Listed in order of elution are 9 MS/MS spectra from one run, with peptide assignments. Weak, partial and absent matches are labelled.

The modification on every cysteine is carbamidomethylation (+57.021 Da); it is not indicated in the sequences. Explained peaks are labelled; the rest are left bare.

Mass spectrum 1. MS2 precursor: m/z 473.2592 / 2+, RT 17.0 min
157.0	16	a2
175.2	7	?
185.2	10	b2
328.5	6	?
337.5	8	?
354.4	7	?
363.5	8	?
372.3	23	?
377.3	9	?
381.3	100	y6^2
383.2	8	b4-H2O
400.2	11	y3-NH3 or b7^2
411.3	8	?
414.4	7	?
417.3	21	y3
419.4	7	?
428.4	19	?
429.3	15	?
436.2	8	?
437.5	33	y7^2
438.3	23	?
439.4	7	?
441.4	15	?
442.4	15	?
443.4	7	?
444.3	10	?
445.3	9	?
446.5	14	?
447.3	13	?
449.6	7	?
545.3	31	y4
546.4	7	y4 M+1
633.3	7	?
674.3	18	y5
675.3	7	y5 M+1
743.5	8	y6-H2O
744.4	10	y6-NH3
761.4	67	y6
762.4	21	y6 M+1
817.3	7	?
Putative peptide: ALSEQNRK, probability 98%
Explained intensity: 58%
Backbone bonds with an ion: 5 of 7
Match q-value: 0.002

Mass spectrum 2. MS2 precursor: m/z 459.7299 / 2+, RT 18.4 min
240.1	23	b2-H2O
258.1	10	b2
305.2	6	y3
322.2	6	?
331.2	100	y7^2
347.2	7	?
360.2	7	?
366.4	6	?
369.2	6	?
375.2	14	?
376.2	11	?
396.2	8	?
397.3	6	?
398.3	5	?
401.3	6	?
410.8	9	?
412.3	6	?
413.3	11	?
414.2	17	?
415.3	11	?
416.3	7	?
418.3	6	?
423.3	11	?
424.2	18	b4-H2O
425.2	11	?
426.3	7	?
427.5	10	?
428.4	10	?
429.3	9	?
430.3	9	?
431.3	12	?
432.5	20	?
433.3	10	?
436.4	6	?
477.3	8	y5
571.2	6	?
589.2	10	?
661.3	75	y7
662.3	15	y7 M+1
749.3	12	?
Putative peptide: EQPSTAASK, probability 80%

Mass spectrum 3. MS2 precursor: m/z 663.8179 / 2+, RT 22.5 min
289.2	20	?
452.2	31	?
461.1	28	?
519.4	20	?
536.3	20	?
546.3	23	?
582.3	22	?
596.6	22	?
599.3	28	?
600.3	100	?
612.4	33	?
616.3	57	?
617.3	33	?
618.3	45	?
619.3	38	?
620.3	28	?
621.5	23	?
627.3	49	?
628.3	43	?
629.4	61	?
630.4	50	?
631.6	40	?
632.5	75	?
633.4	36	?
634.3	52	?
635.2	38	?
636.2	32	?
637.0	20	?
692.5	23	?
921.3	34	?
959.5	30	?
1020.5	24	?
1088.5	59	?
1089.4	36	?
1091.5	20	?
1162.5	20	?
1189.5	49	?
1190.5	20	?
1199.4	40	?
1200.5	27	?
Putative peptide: unassigned

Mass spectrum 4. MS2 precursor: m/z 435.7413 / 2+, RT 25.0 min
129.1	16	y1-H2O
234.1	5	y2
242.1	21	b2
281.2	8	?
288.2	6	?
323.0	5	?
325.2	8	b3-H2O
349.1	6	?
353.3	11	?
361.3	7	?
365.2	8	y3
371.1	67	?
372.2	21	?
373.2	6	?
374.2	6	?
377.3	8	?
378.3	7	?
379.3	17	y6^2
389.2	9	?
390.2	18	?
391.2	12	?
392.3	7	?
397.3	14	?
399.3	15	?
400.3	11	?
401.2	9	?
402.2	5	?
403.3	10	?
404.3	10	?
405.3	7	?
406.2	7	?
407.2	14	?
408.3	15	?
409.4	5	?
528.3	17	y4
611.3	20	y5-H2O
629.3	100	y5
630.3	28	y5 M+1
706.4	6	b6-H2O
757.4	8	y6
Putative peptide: LKTYMSK, probability 90%
Explained intensity: 44%
Backbone bonds with an ion: 5 of 6
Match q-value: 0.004

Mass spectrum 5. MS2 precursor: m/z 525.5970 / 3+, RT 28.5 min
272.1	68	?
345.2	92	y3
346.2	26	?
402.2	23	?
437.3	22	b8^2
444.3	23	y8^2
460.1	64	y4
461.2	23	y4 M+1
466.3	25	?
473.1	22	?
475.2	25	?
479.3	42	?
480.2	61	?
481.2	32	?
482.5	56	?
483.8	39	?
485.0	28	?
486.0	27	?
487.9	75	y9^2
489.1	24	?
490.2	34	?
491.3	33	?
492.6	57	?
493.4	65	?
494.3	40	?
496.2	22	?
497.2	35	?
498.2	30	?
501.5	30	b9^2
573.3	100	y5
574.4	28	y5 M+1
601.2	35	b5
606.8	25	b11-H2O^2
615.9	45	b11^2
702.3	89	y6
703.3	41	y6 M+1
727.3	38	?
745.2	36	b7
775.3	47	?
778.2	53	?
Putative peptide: EGREESGKELDGLR, probability 98%
Explained intensity: 43%
Backbone bonds with an ion: 7 of 13
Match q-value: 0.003

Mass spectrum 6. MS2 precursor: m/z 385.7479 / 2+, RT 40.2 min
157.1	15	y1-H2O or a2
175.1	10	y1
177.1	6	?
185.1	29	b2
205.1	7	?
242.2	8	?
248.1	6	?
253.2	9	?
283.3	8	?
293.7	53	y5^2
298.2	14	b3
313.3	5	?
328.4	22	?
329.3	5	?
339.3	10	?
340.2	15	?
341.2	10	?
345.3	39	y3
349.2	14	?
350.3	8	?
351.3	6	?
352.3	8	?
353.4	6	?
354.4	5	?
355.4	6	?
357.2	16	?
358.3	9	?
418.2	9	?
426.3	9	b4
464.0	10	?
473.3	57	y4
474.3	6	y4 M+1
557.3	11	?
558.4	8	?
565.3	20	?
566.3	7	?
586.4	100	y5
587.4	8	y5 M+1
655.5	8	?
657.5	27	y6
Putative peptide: IAIQGLR, probability 80%

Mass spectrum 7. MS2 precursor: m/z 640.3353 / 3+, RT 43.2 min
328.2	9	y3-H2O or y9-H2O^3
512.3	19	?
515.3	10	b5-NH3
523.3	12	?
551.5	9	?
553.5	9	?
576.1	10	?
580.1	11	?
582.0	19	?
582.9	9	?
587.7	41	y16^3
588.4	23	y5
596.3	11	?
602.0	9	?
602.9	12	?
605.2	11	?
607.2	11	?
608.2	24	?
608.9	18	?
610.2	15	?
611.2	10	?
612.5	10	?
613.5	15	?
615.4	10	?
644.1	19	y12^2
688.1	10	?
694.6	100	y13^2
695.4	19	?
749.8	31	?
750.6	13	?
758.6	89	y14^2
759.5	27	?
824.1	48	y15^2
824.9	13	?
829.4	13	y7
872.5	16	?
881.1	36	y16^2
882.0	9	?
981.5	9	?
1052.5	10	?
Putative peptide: GTNMQTGETVAIKLEQAK, probability 90%
Explained intensity: 49%
Backbone bonds with an ion: 7 of 17
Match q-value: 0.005

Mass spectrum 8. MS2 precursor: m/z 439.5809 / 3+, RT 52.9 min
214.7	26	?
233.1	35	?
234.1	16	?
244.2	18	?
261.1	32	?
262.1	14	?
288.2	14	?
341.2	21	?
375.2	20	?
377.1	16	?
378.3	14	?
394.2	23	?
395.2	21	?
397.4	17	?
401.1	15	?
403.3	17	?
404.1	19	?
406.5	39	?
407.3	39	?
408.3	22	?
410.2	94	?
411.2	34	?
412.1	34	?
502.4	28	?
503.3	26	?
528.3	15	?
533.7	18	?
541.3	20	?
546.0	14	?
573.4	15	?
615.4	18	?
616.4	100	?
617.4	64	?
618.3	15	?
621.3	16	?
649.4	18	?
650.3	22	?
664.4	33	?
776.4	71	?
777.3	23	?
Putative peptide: not identified

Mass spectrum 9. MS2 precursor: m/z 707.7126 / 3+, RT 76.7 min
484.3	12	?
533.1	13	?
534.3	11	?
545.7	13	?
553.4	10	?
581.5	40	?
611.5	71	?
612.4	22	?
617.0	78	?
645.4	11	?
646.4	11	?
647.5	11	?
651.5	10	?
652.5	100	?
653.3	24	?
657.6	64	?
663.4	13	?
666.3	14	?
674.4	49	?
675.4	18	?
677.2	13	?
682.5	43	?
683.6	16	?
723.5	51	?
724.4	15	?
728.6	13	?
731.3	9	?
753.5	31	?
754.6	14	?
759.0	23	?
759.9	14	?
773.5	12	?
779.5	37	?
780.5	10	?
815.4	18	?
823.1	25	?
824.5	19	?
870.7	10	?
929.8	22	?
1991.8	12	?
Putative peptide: not identified

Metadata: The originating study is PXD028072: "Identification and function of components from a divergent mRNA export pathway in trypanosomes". Species of origin: Trypanosoma cruzi Dm28c. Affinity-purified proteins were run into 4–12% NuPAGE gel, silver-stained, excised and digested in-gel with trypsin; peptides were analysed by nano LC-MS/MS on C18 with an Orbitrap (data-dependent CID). Conditions of this sample: strain: Dm28c; genotype: wild type. enzyme=trypsin. The measurements were made on LTQ Orbitrap XL ETD. Expect fragment mass errors of up to 0.5 m/z.